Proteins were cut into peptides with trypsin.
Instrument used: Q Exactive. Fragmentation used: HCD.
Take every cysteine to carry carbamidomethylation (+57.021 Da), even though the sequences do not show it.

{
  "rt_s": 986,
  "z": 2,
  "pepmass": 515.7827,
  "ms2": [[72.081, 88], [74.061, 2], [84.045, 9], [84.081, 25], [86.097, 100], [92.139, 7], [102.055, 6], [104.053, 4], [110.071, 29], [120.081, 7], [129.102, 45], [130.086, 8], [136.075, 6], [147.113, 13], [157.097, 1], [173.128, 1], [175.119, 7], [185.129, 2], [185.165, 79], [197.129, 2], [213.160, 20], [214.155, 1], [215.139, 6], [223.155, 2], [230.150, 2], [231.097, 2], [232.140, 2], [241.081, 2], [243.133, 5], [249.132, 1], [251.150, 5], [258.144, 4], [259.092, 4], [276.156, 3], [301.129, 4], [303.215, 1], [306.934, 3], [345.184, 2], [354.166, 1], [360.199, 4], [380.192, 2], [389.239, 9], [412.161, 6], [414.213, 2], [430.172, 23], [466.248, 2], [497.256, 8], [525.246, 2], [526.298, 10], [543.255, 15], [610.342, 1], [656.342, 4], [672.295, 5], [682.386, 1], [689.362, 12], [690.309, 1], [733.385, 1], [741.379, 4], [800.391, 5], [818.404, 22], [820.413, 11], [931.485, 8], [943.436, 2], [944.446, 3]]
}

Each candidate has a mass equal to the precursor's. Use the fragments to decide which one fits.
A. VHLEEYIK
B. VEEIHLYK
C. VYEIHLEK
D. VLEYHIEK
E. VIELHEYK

Answer: D
b and y ions matched in the spectrum: 3 for A, 3 for B, 6 for C, 10 for D and 7 for E.

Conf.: 99%
Labelled peaks:
147.113	y1
276.156	y2
389.239	y3
526.298	y4
689.362	y5
345.184	y5 2+
818.404	y6
931.485	y7
466.248	y7 2+
213.160	b2
129.102	y1-H2O
130.086	y1-NH3
258.144	y2-H2O
800.391	y6-H2O
185.165	a2
215.139	LE-CO internal
223.155	HI-CO internal
243.133	LE internal
251.150	HI internal
301.129	YH internal
380.192	HIE internal
412.161	EYH-H2O internal
414.213	YHI internal
430.172	EYH internal
543.255	LEYH internal
72.081	Imm-V
84.045	Imm-E-H2O
84.081	Imm-K-NH3
86.097	Imm-L/I
102.055	Imm-E
110.071	Imm-H
136.075	Imm-Y
Another precursor seems to contribute: TKEELSDMIHQGR/3 at m/z 515.26, with y1 175.119, b2 230.150, y2 232.140, y3 360.199, y4 497.256, y5 610.342, y6 741.379, y8 943.436